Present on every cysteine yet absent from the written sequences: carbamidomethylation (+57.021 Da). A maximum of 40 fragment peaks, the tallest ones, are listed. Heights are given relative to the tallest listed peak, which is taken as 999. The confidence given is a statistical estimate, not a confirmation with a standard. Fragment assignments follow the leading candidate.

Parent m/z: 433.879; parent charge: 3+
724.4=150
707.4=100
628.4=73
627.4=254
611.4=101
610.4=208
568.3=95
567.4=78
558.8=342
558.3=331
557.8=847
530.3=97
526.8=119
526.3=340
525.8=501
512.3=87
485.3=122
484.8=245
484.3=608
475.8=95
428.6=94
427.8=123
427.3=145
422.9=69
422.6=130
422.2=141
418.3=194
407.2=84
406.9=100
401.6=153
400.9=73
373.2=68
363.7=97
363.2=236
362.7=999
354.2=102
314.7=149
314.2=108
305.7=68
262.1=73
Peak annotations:
y5+	530.3
y6+	627.4
y6++	314.2
y7+	724.4
y7++	362.7
y8++	427.3
y9++	484.3
y10++	557.8
y5-H2O+	512.3
y6+ iso1	628.4
Leading candidate: GQM(+15.99)NEPPGARAR - 0.99
PTMs: oxidation on M3
Formula: C51H86N20O18S
Calculated monoisotopic mass: 1298.6150 Da
Share of listed intensity explained: 42%
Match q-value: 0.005
Protein: ATP synthase F(1) complex subunit beta, mitochondrial (ATP5F1B, P06576)
Position in protein: 270-281
Species: Homo sapiens
Precursor neutral mass: 1298.615 Da
Peptide ends: one end was not made by the enzyme

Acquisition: Biological source: Homo sapiens. Sample conditions: material: neural retina; clinical group: healthy (no visual impairment). The digestion used chymotrypsin. The instrument in this experiment was timsTOF Pro 2. Fragment m/z values are accurate only to about 0.5.